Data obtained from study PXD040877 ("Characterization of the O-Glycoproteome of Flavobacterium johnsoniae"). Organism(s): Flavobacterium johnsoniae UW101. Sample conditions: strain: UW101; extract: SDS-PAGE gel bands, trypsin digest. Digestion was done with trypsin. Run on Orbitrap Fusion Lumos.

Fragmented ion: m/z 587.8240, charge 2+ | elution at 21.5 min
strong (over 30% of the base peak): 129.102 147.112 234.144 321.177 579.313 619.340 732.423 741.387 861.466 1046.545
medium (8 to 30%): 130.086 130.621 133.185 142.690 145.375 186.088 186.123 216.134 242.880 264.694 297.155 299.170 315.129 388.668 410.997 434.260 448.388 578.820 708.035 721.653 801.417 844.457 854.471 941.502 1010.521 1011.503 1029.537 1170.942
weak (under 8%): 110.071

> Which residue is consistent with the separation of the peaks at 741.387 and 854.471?
Difference 113.084, in line with leucine or isoleucine (L/I) (residue mass 113.084).

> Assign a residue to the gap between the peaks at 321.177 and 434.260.
Measured gap 113.083 versus residue mass 113.084: a match to leucine or isoleucine (L/I).

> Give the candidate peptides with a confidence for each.
KGQELGQISSK
Confidence: very strong
Alternatives: none in contention

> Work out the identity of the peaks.
y(1)-H2O at 129.10, y(1)-NH3 at 130.09, y(1) at 147.11, internal GQ at 186.09, b(2) at 186.12, y(2)-H2O at 216.13, y(2) at 234.14, b(3)-NH3 at 297.16, internal LGQ at 299.17, internal GQE at 315.13, y(3) at 321.18, y(4) at 434.26, prec-H2O++ at 578.82, prec-NH3++ at 579.31, y(6) at 619.34, y(7) at 732.42, b(7) at 741.39, b(8) at 854.47, y(8) at 861.47, b(9) at 941.50, b(10)-H2O at 1010.52, b(10)-NH3 at 1011.50, y(10) at 1046.55

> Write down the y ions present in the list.
y1, y2, y3, y4, y6, y7, y8 and y10.

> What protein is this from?
Transcriptional regulator, TetR family (Fjoh_4925, A5FA47), residues 141 to 151.